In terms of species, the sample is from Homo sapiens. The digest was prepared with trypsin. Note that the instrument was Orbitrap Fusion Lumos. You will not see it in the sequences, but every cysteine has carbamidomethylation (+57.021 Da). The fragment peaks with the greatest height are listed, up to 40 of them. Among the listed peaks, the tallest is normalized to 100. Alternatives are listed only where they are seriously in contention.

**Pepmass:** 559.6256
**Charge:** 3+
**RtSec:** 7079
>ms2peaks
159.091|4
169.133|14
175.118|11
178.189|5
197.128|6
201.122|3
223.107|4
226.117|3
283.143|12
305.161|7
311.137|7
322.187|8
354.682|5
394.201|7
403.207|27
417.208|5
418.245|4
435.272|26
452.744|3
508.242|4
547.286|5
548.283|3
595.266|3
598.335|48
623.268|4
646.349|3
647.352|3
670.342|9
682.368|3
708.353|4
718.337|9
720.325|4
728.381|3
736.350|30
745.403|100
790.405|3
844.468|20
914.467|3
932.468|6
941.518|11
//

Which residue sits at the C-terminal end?
Residue: arginine (R).

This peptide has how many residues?
Residue count: 13.

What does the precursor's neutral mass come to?
1675.855 Da, found by subtracting 1.00728 from the m/z and multiplying the difference by 3.

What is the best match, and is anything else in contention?
LDKESYPVFYLFR
Match confidence: 99%
Alternatives: n/a

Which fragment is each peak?
169.13  int. PV-CO
175.12  y1
197.13  int. PV
201.12  a2
283.14  int. FY-CO
305.16  y2-NH3
311.14  int. FY
322.19  y2
417.21  b7++
418.25  y3-NH3
435.27  y3
508.24  int. KESY
598.34  y4
708.35  a6
718.34  b6-H2O
728.38  y5-NH3
736.35  b6
745.40  y5
844.47  y6
914.47  b8-H2O
932.47  b8
941.52  y7

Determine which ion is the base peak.
You are looking at y5 at m/z 745.403, which corresponds to the last 5 residues (FYLFR), charge 1+.

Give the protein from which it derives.
Endoplasmic reticulum resident protein 29 (ERP29, P30040), residues 110 to 122.

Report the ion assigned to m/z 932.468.
Ion b8 is the peak at m/z 932.468: the first 8 residues (LDKESYPV), charge 1+.

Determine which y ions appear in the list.
y1, y2, y3, y4, y5, y6 and y7.